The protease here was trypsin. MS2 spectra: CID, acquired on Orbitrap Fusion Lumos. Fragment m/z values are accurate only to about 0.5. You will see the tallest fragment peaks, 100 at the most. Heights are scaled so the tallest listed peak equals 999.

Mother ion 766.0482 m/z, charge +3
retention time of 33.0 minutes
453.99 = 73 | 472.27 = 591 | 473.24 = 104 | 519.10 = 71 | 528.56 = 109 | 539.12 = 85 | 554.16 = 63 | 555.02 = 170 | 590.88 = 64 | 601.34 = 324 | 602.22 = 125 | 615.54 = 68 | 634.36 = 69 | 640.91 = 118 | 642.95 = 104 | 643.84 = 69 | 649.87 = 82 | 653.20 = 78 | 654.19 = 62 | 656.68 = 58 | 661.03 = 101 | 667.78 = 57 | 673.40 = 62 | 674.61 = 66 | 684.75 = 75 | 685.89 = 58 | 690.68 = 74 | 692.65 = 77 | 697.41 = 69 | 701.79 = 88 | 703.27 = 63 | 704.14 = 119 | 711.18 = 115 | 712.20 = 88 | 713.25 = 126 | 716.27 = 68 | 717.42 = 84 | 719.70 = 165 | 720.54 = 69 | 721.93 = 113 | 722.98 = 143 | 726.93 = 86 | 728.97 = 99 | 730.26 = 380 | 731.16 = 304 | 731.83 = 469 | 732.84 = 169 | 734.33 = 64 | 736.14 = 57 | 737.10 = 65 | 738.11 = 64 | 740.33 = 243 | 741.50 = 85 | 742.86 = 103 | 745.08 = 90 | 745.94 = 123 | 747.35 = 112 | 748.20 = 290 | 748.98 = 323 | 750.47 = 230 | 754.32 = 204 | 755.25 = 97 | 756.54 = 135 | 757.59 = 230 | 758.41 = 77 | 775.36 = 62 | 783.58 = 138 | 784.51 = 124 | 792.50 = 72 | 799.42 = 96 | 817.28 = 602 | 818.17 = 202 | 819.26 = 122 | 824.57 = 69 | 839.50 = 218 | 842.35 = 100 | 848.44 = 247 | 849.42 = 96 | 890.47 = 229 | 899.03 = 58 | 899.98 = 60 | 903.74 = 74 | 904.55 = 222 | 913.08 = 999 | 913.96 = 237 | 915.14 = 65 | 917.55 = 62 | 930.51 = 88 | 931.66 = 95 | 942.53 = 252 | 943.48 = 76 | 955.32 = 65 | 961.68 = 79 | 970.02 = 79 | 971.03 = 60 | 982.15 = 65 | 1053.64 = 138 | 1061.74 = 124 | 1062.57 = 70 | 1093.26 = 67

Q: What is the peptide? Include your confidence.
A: RLSLVSNGCYEGSLSEEPSIR (almost certain)

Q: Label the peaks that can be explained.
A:
- 472.27: y_4
- 473.24: y_4 isotope
- 601.34: y_5
- 730.26: y_6
- 740.33: b_14^2+
- 799.42: y_7-18 or a_8
- 817.28: y_7
- 818.17: y_7 isotope
- 848.44: b_16^2+
- 913.08: b_17^2+
- 930.51: y_8 or b_9
- 1061.74: b_20^2+ or y_20-18^2+

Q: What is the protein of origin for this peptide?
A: NMDA receptor synaptonuclear signaling and neuronal migration factor (NSMF, Q6X4W1), residues 70 to 90.